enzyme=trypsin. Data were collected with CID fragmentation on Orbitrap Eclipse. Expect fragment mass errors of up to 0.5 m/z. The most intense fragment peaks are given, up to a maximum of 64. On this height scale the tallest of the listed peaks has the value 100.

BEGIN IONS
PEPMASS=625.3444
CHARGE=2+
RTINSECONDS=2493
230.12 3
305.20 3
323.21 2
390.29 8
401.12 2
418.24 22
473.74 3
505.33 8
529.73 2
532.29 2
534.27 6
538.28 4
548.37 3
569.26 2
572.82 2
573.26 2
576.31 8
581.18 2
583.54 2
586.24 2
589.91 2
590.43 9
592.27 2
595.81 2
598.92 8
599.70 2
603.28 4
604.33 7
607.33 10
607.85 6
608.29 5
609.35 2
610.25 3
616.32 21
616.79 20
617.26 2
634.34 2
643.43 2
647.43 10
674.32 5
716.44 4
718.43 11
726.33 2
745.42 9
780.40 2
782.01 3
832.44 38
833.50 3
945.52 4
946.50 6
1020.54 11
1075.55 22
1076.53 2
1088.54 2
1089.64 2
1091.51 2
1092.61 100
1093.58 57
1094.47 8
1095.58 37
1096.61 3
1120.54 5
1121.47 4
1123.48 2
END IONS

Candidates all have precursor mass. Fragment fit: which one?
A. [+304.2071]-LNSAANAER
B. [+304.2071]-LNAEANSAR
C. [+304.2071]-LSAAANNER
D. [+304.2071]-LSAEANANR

C.

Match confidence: very high, 99%
Fragment annotation: 532.29 [y(4)]; 603.28 [y(5) +A]; 674.32 [y(6) +A]; 745.42 [y(7) +A]; 505.33 [b(2) +[+304.2071]-LS]; 576.31 [b(3) +A]; 647.43 [b(4) +A]; 718.43 [b(5) +A]; 946.50 [b(7) +NN]; 1075.55 [b(8) +E]; 390.29 [a(1)]; 548.37 [a(3)]; 418.24 [y(3) or b(1)]; 832.44 [y(8) or b(6)]; 616.32 [precursor-H2O²⁺]; 1076.53 [b(8) 13C]